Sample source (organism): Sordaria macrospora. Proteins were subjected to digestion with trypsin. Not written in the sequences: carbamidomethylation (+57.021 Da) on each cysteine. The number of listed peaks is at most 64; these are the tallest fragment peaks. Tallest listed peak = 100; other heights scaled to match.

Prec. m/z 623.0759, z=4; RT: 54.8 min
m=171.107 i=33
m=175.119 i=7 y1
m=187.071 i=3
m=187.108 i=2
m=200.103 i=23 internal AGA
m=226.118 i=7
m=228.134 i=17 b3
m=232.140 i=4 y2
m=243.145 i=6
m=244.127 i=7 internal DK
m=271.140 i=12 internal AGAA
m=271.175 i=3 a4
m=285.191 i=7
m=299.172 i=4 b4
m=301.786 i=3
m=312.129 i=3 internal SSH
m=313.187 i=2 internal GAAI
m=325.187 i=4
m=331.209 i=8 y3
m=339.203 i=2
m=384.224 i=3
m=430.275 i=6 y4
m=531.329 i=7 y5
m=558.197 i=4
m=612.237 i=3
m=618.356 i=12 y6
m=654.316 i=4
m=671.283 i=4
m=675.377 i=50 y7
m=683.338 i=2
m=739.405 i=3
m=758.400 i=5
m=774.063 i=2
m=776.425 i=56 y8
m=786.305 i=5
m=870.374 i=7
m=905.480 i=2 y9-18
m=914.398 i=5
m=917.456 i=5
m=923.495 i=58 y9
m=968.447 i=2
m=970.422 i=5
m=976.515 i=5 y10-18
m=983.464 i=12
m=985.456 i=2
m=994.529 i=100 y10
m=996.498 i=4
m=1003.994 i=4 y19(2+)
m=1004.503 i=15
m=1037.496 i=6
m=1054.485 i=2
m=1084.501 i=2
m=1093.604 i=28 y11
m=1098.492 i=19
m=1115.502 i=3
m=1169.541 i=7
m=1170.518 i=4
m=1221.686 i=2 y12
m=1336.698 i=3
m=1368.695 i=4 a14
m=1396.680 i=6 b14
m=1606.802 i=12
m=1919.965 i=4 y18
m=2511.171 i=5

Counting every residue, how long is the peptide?
Residue count: 25.

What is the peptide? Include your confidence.
* VAGAAISSHMDIDKVAFTGSTVVGR - 99%

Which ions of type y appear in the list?
y1, y2, y3, y4, y5, y6, y7, y8, y9, y10, y11, y12, y18 and y19.

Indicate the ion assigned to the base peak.
m/z: 994.529 | Ion: y10 | Description: the last 10 residues (AFTGSTVVGR), charge 1+

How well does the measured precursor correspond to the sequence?
0.0 ppm, based on a calculated m/z of 623.0759.